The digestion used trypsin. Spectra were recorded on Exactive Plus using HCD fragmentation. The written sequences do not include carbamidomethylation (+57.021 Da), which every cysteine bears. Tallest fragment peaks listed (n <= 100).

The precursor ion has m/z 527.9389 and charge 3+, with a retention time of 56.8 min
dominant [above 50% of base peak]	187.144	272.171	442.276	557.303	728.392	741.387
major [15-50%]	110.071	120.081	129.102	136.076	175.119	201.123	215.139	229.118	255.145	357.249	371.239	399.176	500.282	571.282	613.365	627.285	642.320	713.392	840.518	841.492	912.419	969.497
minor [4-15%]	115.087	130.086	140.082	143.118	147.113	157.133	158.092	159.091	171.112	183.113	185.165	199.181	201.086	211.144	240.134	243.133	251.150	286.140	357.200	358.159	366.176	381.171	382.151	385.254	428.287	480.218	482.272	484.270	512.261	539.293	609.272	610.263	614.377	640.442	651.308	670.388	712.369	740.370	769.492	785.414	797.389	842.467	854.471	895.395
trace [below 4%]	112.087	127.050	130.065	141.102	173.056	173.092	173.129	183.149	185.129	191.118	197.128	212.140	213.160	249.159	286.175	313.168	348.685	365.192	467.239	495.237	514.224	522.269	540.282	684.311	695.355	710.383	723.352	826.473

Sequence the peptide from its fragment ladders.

Precursor record: m/z 527.9389 | charge 3+ | neutral mass 1580.795 Da.

y ions read from the C-terminal end; the starting point is water plus a proton (19.018):
y1 175.119: +156.101 = R
y2 272.171: +97.052 = P
y3 385.254: +113.083 = L/I
y4 442.276: +57.022 = G
y5 557.303: +115.027 = D
y6 670.388: +113.085 = L/I
y7 785.414: +115.026 = D
Interval from the last y ion to the full peptide (MH+): 796.39 = a gap that this step does not resolve

Beginning at a proton (1.007), read the b ions from the N-terminus:
b(n) 399.176: +398.169 = a gap that this step does not resolve
b(n) 512.261: +113.085 = L/I
b(n) 627.285: +115.024 = D
b(n) 740.370: +113.085 = L/I
b(n) 797.389: +57.019 = G
b(n) 912.419: +115.030 = D

These steps get as far as <398.169>LDLGDLDGLPR, leaving the gaps open. Mass does not tell L from I, so L stands for either.

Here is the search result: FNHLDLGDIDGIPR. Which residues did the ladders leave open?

398.169: FNH, 398.170 by calculation
Its calculated mass is 1580.795 Da, and the precursor gives 1580.795.

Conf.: 0.99
Fragment annotation:
| m/z | ion |
|---|---|
| 175.119 | y1 |
| 272.171 | y2 |
| 385.254 | y3 |
| 442.276 | y4 |
| 557.303 | y5 |
| 670.388 | y6 |
| 785.414 | y7 |
| 399.176 | b3 |
| 512.261 | b4 |
| 627.285 | b5 |
| 740.370 | b6 |
| 797.389 | b7 |
| 912.419 | b8 |
| 158.092 | y1-NH3 |
| 255.145 | y2-NH3 |
| 539.293 | y5-H2O |
| 540.282 | y5-NH3 |
| 382.151 | b3-NH3 |
| 495.237 | b4-NH3 |
| 609.272 | b5-H2O |
| 610.263 | b5-NH3 |
| 895.395 | b8-NH3 |
| 484.270 | a4 |
| 286.140 | int(DLG) |
| 365.192 | int(NHL) |
| 366.176 | int(HLD) |
| 480.218 | int(NHLD) |
| 110.071 | imm H |
| 112.087 | imm R-NH3 |
| 120.081 | imm F |